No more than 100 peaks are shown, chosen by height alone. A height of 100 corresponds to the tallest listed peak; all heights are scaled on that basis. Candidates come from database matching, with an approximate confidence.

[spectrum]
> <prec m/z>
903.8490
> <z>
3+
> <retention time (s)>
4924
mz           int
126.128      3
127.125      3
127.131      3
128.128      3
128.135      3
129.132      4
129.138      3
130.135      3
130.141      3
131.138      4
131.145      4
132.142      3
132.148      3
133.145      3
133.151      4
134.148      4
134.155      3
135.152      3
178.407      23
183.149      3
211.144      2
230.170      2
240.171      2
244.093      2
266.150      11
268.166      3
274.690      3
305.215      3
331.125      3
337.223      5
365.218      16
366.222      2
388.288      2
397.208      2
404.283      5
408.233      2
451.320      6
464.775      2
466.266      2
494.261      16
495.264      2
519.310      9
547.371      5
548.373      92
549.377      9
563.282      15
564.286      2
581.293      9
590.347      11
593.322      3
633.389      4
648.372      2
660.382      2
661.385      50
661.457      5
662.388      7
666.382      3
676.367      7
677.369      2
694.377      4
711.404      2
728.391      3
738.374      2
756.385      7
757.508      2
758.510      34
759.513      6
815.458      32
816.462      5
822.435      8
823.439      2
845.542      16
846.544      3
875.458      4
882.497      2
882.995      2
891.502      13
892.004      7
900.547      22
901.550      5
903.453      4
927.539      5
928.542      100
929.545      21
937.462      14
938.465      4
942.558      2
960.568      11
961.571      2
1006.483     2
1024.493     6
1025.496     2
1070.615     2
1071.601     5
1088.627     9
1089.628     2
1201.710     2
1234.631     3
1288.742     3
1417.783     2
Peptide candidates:
1. (+304.21)-VDAAPGIPPAVESIQDSPLPK(+304.21) - secure
Theoretical neutral mass: 2708.5246 Da | Share of listed intensity explained: 81% | Backbone bonds with an ion: 16 of 20 | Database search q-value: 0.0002 | Taxon: Homo sapiens | Observed mass: 2708.525 Da | Order not shown by the fragments: P5-G6, P8-V11
Interpreted peaks: 451.320 -> y1 | 548.373 -> y2 | 274.690 -> y2^2 | 661.457 -> y3 | 758.510 -> y4 | 845.542 -> y5 | 960.568 -> y6 | 1088.627 -> y7 | 1201.710 -> y8 | 1288.742 -> y9 | 1417.783 -> y10 | 891.502 -> y14^2 | 404.283 -> b1 | 519.310 -> b2 | 590.347 -> b3 | 661.385 -> b4 | 815.458 -> b6 | 928.542 -> b7 | 942.558 -> y6-H2O | 1070.615 -> y7-H2O | 1071.601 -> y7-NH3 | 882.497 -> y14-H2O^2 | 633.389 -> a4 | 900.547 -> a7 | 183.149 -> int(IP-CO) | 211.144 -> int(IP) | 244.093 -> int(QD) | 266.150 -> int(PPA) | 268.166 -> int(PGI) | 331.125 -> int(QDS) | 365.218 -> int(PGIP) | 397.208 -> int(PAVE) | 494.261 -> int(PPAVE) | 581.293 -> int(PPAVES) | 305.215 -> intact tag | 126.128 -> reporter | 127.125 -> reporter | 127.131 -> reporter | 128.128 -> reporter | 128.135 -> reporter | 129.132 -> reporter | 129.138 -> reporter | 130.135 -> reporter | 130.141 -> reporter | 131.138 -> reporter | 131.145 -> reporter | 132.142 -> reporter | 132.148 -> reporter | 133.145 -> reporter | 133.151 -> reporter | 134.148 -> reporter | 134.155 -> reporter | 135.152 -> reporter | 366.222 -> int(PGIP)+i | 495.264 -> int(PPAVE)+i | 549.377 -> y2+i | 662.388 -> b4+i | 759.513 -> y4+i | 816.462 -> b6+i | 846.544 -> y5+i | 882.995 -> y14-H2O^2+i | 892.004 -> y14^2+i | 901.550 -> a7+i | 929.545 -> b7+i | 961.571 -> y6+i | 1089.628 -> y7+i

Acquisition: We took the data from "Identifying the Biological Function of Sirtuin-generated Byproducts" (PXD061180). Organism of origin: Homo sapiens. For digestion, trypsin was used. The peptide ions were fragmented by HCD; the mass spectrometer was Orbitrap Fusion Lumos.